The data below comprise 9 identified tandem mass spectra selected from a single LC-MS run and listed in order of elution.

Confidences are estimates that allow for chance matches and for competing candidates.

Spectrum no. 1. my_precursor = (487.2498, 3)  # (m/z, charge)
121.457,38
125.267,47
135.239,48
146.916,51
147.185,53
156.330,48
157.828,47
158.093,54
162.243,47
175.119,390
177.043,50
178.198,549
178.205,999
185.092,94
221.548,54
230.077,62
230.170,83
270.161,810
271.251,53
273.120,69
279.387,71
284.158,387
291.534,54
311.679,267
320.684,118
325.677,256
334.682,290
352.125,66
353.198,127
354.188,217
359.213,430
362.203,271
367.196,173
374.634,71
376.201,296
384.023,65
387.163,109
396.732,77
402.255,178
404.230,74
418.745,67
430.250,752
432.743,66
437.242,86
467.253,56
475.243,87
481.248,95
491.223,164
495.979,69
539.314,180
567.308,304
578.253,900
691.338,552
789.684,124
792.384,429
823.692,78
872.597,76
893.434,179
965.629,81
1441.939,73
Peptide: (+229.16)-EAHTTISSNDR [near certain, 99%]
Mods: a TMT 6/10/11-plex tag on the N-terminus
Calculated monoisotopic mass: 1458.7266 Da
Precursor error: +0.7 ppm
Residues whose order the peaks leave open: S8-D10
Assigned peaks: 578.25 [y5], 430.25 [b2], 691.34 [y6], 359.21 [b1], 792.38 [y7], 175.12 [y1], 284.16 [b3²⁺], 567.31 [b3], 376.20 [b5-H2O²⁺], 334.68 [b4²⁺], 325.68 [b4-H2O²⁺], 539.31 [a3], 893.43 [y8], 402.26 [a2], 491.22 [y4], 387.16 [y3-NH3], 481.25 [parent-H2O³⁺], 230.17 [intact tag], 273.12 [y2-NH3], 432.74 [b6-H2O²⁺], 230.08 [int(ND)], 158.09 [y1-NH3]

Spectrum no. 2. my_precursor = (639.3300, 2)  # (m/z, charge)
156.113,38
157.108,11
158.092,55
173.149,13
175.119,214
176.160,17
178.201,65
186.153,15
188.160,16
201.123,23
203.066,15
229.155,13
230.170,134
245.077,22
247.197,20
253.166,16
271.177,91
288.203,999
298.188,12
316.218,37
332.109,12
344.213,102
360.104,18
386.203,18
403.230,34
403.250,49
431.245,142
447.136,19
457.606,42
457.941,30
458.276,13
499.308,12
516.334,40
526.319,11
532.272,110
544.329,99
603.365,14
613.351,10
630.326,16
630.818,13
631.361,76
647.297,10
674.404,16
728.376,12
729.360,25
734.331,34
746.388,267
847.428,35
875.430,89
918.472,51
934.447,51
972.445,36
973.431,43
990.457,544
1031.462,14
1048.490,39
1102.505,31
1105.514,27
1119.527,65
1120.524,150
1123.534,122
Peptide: (+229.16)-NSLSDEDLR [near certain, 99%]
Mods: a TMT 6/10/11-plex tag on the N-terminus
Calculated monoisotopic mass: 1276.6462 Da
Precursor error: -0.6 ppm
Residues whose order the peaks leave open: none
Assigned peaks: 288.20 [y2], 990.46 [b7], 746.39 [b5], 175.12 [y1], 431.25 [b2], 230.17 [intact tag], 532.27 [y4], 344.21 [b1], 544.33 [b3], 271.18 [y2-NH3], 875.43 [b6], 631.36 [b4], 158.09 [y1-NH3], 934.45 [y8], 403.25 [a2], 973.43 [b7-NH3], 516.33 [a3], 316.22 [a1], 972.45 [b7-H2O], 403.23 [y3], 734.33 [y6], 729.36 [b5-NH3], 201.12 [int(SL)], 245.08 [int(DE)], 447.14 [int(SDED)], 360.10 [int(DED)], 386.20 [y3-NH3], 630.33 [parent-H2O²⁺], 203.07 [int(SD)], 603.37 [a4], 630.82 [parent-NH3²⁺], 332.11 [int(SDE)], 728.38 [b5-H2O], 157.11 [y1-H2O], 526.32 [b3-H2O], 647.30 [y5], 613.35 [b4-H2O]

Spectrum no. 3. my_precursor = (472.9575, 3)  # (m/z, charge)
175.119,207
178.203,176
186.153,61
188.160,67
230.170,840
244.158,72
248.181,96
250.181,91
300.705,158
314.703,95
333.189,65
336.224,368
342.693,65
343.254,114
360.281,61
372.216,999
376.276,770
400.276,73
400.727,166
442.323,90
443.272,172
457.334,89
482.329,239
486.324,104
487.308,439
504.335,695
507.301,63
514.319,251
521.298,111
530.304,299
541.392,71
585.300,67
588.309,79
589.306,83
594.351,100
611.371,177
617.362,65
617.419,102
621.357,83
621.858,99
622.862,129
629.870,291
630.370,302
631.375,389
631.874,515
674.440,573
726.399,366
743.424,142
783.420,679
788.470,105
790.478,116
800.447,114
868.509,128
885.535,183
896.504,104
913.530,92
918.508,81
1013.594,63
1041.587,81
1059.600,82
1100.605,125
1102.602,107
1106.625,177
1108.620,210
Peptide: (+229.16)-LREDGIQK(+229.16) [near certain, 99%]
Mods: a TMT 6/10/11-plex tag on the N-terminus and a TMT 6/10/11-plex tag on K8
Calculated monoisotopic mass: 1415.8502 Da
Precursor error: +0.3 ppm
Residues whose order the peaks leave open: none
Assigned peaks: 372.22 [b4²⁺], 230.17 [intact tag], 376.28 [y1], 504.34 [y2], 783.42 [b5-NH3], 674.44 [y4], 487.31 [y2-NH3], 726.40 [b4-NH3], 482.33 [b2-NH3], 885.54 [a6], 611.37 [b3-NH3], 400.73 [b5²⁺], 743.42 [b4], 343.25 [b1], 800.45 [b5], 521.30 [b7²⁺], 486.32 [y2-H2O], 896.50 [b6-NH3], 617.42 [y3], 314.70 [b3²⁺], 913.53 [b6], 250.18 [b2²⁺], 918.51 [y6], 1041.59 [b7], 244.16 [y2-NH3²⁺], 1013.59 [a7]

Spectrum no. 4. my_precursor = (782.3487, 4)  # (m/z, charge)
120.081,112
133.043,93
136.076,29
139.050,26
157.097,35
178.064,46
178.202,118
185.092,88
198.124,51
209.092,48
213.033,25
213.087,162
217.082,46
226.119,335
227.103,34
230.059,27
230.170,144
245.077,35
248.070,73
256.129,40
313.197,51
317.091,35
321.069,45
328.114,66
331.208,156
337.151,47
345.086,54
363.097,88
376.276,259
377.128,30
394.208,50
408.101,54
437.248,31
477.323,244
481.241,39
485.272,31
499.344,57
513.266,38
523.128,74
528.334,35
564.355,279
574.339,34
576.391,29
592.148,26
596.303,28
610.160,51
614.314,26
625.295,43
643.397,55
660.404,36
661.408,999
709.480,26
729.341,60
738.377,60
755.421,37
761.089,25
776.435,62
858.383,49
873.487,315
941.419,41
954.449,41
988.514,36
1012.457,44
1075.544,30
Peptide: (+42.01)-AEPQPASSGLTDETAFSC(+57.02)C(+57.02)SDPDPSTK(+229.16) [very likely, 90%]
Mods: acetylation on the N-terminus, carbamidomethylation on C18, carbamidomethylation on C19 and a TMT 6/10/11-plex tag on K27
Calculated monoisotopic mass: 3125.3644 Da
Precursor error: +0.4 ppm
Residues whose order the peaks leave open: A1-C19
Assigned peaks: 661.41 [y4], 226.12 [int(PQ)], 873.49 [y6], 564.36 [y3], 376.28 [y1], 477.32 [y2], 213.09 [int(DP)], 331.21 [y4²⁺], 230.17 [intact tag], 120.08 [immonium F], 133.04 [immonium C(cam)], 185.09 [int(PS)], 363.10 [int(C(+57.02)SD)], 523.13 [int(C(+57.02)C(+57.02)SD)], 248.07 [int(SC(+57.02))], 328.11 [int(DPD)], 776.44 [y5], 643.40 [y4-H2O], 408.10 [int(SC(+57.02)C(+57.02))], 345.09 [int(C(+57.02)SD-H2O)], 198.12 [int(PQ-CO)], 394.21 [int(PQPA)], 209.09 [int(EP-H2O)], 217.08 [int(TD)], 321.07 [int(C(+57.02)C(+57.02))], 256.13 [int(PAS)], 481.24 [int(PQPAS)], 513.27 [int(PASSGL)], 988.51 [y7], 157.10 [int(PS-CO)], 245.08 [int(DE)], 227.10 [int(EP)], 437.25 [y6²⁺], 1075.54 [y8], 230.06 [int(SC(+57.02)-H2O)]

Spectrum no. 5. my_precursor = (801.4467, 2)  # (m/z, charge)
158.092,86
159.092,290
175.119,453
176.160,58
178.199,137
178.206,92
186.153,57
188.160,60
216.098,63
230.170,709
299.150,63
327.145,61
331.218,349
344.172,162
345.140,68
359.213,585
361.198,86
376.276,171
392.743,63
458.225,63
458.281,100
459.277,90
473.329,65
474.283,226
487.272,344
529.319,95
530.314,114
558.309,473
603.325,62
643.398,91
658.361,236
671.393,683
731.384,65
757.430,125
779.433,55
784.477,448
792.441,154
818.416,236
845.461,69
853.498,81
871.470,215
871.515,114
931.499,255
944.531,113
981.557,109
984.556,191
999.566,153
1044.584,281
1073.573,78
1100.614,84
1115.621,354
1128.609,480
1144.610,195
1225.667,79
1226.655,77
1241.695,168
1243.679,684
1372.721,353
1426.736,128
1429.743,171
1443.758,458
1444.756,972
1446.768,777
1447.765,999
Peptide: (+229.16)-EQALLSQELWR [near certain, 99%]
Mods: a TMT 6/10/11-plex tag on the N-terminus
Calculated monoisotopic mass: 1600.8776 Da
Precursor error: +0.8 ppm
Residues whose order the peaks leave open: none
Assigned peaks: 230.17 [intact tag], 1243.68 [y10], 671.39 [b4], 359.21 [b1], 1128.61 [b8], 558.31 [b3], 175.12 [y1], 784.48 [b5], 1115.62 [y9], 331.22 [a1], 487.27 [b2], 159.09 [immonium W], 1044.58 [y8], 931.50 [y7], 818.42 [y6], 474.28 [y3], 1241.70 [b9], 344.17 [y2-NH3], 792.44 [parent-H2O²⁺], 999.57 [b7], 530.31 [a3], 871.52 [b6], 981.56 [b7-H2O], 643.40 [a4], 459.28 [a2], 361.20 [y2], 158.09 [y1-NH3], 1100.61 [a8], 853.50 [b6-H2O], 1225.67 [y10-H2O], 1226.66 [y10-NH3], 345.14 [int(SQE)], 731.38 [y5], 216.10 [int(SQ)], 458.23 [int(LSQE)], 603.33 [y4]

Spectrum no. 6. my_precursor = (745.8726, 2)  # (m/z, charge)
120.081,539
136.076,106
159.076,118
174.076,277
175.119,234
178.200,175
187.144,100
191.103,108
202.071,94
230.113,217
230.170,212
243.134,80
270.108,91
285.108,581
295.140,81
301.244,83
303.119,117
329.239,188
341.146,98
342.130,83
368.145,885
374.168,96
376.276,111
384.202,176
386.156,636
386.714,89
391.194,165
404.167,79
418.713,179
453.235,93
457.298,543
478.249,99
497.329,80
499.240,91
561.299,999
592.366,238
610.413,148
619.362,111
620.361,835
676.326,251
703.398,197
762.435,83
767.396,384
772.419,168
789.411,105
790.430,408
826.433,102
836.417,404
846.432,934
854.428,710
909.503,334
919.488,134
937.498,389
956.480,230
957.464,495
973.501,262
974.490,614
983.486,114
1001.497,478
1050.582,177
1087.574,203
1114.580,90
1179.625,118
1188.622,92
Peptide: (+229.16)-VQYM(+15.99)SFLEGTA [near certain, 99%]
Mods: a TMT 6/10/11-plex tag on the N-terminus and oxidation on M4
Calculated monoisotopic mass: 1489.7326 Da
Precursor error: -1.3 ppm
Residues whose order the peaks leave open: E8-G9, T10-A11
Assigned peaks: 620.36 [b3], 854.43 [b5], 457.30 [b2], 120.08 [immonium F], 1001.50 [b6], 790.43 [b5-CH4SO], 836.42 [b5-H2O], 937.50 [b6-CH4SO], 767.40 [b4], 973.50 [a6], 592.37 [a3], 230.11 [y3-H2O], 230.17 [intact tag], 703.40 [b4-CH4SO], 329.24 [b1], 1050.58 [b7-CH4SO], 1179.63 [b8-CH4SO], 983.49 [b6-H2O], 191.10 [y2], 136.08 [immonium Y], 826.43 [a5], 1114.58 [b7], 301.24 [a1]

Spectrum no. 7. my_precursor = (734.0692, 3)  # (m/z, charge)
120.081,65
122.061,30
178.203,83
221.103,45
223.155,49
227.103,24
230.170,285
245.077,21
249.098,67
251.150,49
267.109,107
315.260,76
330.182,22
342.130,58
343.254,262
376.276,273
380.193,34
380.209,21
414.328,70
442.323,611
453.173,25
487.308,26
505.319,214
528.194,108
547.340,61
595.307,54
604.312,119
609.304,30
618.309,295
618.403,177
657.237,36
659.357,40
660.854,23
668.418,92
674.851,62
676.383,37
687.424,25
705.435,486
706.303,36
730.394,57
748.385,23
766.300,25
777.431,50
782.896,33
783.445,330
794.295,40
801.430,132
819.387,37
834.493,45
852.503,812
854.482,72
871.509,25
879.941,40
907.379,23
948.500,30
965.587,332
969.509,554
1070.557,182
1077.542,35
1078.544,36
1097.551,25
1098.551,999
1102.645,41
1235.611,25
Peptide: (+229.16)-LVPEDADEHLFSLEK(+229.16) [near certain, 99%]
Mods: a TMT 6/10/11-plex tag on the N-terminus and a TMT 6/10/11-plex tag on K15
Calculated monoisotopic mass: 2199.1829 Da
Precursor error: +1.3 ppm
Residues whose order the peaks leave open: P3-E4
Assigned peaks: 1098.55 [b8], 852.50 [y5], 442.32 [b2], 969.51 [b7], 705.44 [y4], 965.59 [y6], 783.45 [b5], 618.31 [b9²⁺], 230.17 [intact tag], 376.28 [y1], 343.25 [b1], 505.32 [y2], 1070.56 [a8], 618.40 [y3], 528.19 [int(PEDAD)], 267.11 [int(EH)], 668.42 [b4], 315.26 [a1], 854.48 [b6], 414.33 [a2], 249.10 [int(EH-H2O)], 120.08 [immonium F], 674.85 [b10²⁺], 342.13 [int(PED)], 251.15 [int(HL)], 223.16 [int(HL-CO)], 834.49 [y5-H2O], 1102.65 [y7], 879.94 [y13²⁺], 657.24 [int(PEDADE)], 380.19 [int(EHL)], 782.90 [b12-H2O²⁺], 609.30 [b9-H2O²⁺], 487.31 [y2-H2O], 1235.61 [b9], 453.17 [int(ADEH)], 687.42 [y4-H2O], 227.10 [int(PE)], 748.39 [b11²⁺], 245.08 [int(ED)]
Probable co-eluting peptide: (+229.16)-ESVNAAFEMTLTEGNK(+229.16) [z=3] - 547.34 [y3], 659.36 [b4], 676.38 [y4], 730.39 [b5], 777.43 [y5], 801.43 [b6], 948.50 [b7], 1077.54 [b8]

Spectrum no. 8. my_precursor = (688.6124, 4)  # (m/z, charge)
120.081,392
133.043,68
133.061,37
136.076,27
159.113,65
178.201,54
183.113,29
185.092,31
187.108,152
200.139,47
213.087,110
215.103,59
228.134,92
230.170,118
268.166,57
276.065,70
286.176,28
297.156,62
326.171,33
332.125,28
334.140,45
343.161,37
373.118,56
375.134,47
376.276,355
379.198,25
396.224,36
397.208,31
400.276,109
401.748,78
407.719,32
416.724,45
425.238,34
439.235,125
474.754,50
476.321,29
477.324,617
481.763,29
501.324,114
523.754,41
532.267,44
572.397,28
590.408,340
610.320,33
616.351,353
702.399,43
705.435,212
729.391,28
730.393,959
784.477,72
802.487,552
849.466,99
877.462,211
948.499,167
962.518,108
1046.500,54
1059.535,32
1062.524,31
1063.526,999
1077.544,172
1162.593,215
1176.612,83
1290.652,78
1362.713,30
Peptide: (+229.16)-GLTDNFADVQVSVVDC(+57.02)PDLTK(+229.16) [near certain, 99%]
Mods: a TMT 6/10/11-plex tag on the N-terminus, carbamidomethylation on C16 and a TMT 6/10/11-plex tag on K21
Calculated monoisotopic mass: 2750.4202 Da
Precursor error: +0.1 ppm
Residues whose order the peaks leave open: G1-L2, S12-V13
Assigned peaks: 1063.53 [b8], 730.39 [b5], 477.32 [y2], 802.49 [y5], 120.08 [immonium F], 376.28 [y1], 616.35 [b4], 590.41 [y3], 1162.59 [b9], 705.44 [y4], 877.46 [b6], 1077.54 [y7], 948.50 [b7], 187.11 [int(VS)], 230.17 [intact tag], 501.32 [b3], 213.09 [int(PD)], 400.28 [b2], 962.52 [y6], 849.47 [a6], 228.13 [int(VQ)], 1176.61 [y8], 401.75 [y5²⁺], 1290.65 [b10], 784.48 [y5-H2O], 276.07 [int(DC(+57.02))], 133.04 [immonium C(cam)], 159.11 [int(VS-CO)], 215.10 [int(DV)], 268.17 [int(VSV-H2O)], 373.12 [int(DC(+57.02)P)], 1046.50 [b8-NH3], 375.13 [int(VDC(+57.02))], 200.14 [int(VQ-CO)], 334.14 [int(FAD)], 702.40 [a5], 343.16 [int(DVQ)], 326.17 [int(PDL)], 1059.54 [y7-H2O], 185.09 [int(PD-CO)], 1362.71 [y10], 481.76 [y6²⁺], 286.18 [int(VSV)], 572.40 [y3-H2O]

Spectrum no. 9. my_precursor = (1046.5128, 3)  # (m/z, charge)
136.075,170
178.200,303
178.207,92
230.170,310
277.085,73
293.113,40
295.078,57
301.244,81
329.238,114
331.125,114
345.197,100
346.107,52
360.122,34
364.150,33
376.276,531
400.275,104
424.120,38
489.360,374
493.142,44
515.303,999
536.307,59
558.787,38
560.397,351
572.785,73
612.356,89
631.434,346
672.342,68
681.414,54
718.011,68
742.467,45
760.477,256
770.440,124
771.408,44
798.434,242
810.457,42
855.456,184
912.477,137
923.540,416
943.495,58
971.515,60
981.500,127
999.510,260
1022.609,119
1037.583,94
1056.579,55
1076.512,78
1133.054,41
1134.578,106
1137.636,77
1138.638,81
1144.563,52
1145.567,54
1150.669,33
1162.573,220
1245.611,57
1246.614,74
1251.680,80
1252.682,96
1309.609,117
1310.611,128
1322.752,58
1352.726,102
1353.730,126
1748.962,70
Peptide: (+229.16)-VADPWGGSYM(+15.99)M(+15.99)ESLTNDVYEAALK(+229.16) [near certain, 99%]
Mods: a TMT 6/10/11-plex tag on the N-terminus, oxidation on M10, oxidation on M11 and a TMT 6/10/11-plex tag on K24
Calculated monoisotopic mass: 3136.5139 Da
Precursor error: +0.9 ppm
Residues whose order the peaks leave open: M11-L14
Assigned peaks: 515.30 [b3], 376.28 [y1], 923.54 [y6], 489.36 [y2], 560.40 [y3], 631.43 [y4], 230.17 [intact tag], 999.51 [b8], 760.48 [y5], 798.43 [b5], 1162.57 [b9], 855.46 [b6], 136.08 [immonium Y], 912.48 [b7], 1310.61 [b10 iso1], 981.50 [b8-H2O], 1353.73 [y10 iso1], 770.44 [a5], 1022.61 [y7], 1309.61 [b10], 329.24 [b1], 331.13 [int(TND)], 1134.58 [a9], 400.28 [b2], 1352.73 [y10], 1252.68 [y9 iso1], 612.36 [b4], 301.24 [a1], 1138.64 [y8 iso1], 1251.68 [y9], 1137.64 [y8], 1246.61 [b10-CH4SO iso1], 277.09 [int(M(+15.99)E)], 971.52 [a8], 295.08 [int(M(+15.99)M(+15.99))], 1245.61 [b10-CH4SO], 1145.57 [b9-H2O iso1], 1144.56 [b9-H2O], 742.47 [y5-H2O], 293.11 [int(YE)], 424.12 [int(M(+15.99)M(+15.99)E)], 364.15 [int(YEA)]
Probable co-eluting peptide: (+229.16)-DPTEVTAIGAVEASFK(+229.16) [z=2] - 672.34 [b4], 681.41 [y4], 771.41 [b5], 810.46 [y5], 943.50 [b7], 1037.58 [y8], 1056.58 [b8], 1150.67 [y9], 1322.75 [y11], 1748.96 [y15]

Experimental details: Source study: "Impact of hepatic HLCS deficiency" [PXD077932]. Material from Mus musculus was analysed. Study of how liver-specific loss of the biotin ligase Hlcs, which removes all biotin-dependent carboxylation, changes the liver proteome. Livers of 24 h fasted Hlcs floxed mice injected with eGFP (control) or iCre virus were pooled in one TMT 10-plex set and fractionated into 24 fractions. Recorded for this sample: run type: fraction series; material: liver; genotype: Hlcs floxed; time: 24 h fasted; tmt mix: eGFP-injected control and iCre-injected Hlcs liver knockout; fraction: 2. The sample was digested using trypsin. Fragment spectra were generated by HCD and measured on Orbitrap Fusion Lumos.